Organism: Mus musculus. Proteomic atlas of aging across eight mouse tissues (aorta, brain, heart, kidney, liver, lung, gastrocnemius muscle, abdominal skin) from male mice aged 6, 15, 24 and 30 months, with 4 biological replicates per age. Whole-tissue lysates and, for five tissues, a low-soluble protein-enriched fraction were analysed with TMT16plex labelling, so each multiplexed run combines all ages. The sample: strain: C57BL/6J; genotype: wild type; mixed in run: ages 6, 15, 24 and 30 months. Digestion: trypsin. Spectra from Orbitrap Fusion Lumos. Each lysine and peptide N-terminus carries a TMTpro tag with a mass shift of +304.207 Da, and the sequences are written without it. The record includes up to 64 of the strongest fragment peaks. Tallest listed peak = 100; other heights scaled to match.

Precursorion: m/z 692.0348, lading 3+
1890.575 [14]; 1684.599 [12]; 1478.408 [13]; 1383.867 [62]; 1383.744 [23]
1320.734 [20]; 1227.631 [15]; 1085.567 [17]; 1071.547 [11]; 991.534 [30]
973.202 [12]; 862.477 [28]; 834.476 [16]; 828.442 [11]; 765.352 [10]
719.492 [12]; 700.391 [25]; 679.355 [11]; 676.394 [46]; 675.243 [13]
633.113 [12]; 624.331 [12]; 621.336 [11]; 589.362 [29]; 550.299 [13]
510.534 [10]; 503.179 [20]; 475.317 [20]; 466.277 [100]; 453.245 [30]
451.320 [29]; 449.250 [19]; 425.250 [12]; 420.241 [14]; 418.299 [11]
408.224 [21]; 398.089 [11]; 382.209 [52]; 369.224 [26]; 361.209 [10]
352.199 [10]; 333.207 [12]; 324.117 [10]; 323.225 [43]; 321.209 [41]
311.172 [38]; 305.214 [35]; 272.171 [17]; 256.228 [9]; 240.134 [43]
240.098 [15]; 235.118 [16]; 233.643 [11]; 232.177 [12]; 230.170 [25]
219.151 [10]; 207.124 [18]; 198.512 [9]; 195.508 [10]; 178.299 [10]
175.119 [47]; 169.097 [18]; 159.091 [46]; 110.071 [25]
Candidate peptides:
1. GLNSWQQQQPHPPPR [98%]
Organism: Mus musculus; Observed mass: 2073.083 Da
Fragment matches:
1890.575 [14] (none); 1684.599 [12] (none); 1478.408 [13] (none); 1383.867 [62] (none); 1383.744 [23] (none)
1320.734 [20] (none); 1227.631 [15] (none); 1085.567 [17] (none); 1071.547 [11] (none); 991.534 [30] (none)
973.202 [12] (none); 862.477 [28] (b5); 834.476 [16] (a5); 828.442 [11] (y7); 765.352 [10] (none)
719.492 [12] (none); 700.391 [25] (y6); 679.355 [11] (none); 676.394 [46] (b4); 675.243 [13] (none)
633.113 [12] (none); 624.331 [12] (none); 621.336 [11] (none); 589.362 [29] (b3); 550.299 [13] (none)
510.534 [10] (none); 503.179 [20] (none); 475.317 [20] (b2); 466.277 [100] (y4); 453.245 [30] (none)
451.320 [29] (none); 449.250 [19] (y4-NH3); 425.250 [12] (none); 420.241 [14] (none); 418.299 [11] (none)
408.224 [21] (none); 398.089 [11] (none); 382.209 [52] (none); 369.224 [26] (y3); 361.209 [10] (none)
352.199 [10] (y3-NH3); 333.207 [12] (none); 324.117 [10] (none); 323.225 [43] (none); 321.209 [41] (none)
311.172 [38] (none); 305.214 [35] (tag ion); 272.171 [17] (y2); 256.228 [9] (none); 240.134 [43] (none)
240.098 [15] (none); 235.118 [16] (none); 233.643 [11] (y4++); 232.177 [12] (none); 230.170 [25] (none)
219.151 [10] (none); 207.124 [18] (none); 198.512 [9] (none); 195.508 [10] (none); 178.299 [10] (none)
175.119 [47] (y1); 169.097 [18] (none); 159.091 [46] (imm(W)); 110.071 [25] (imm(H))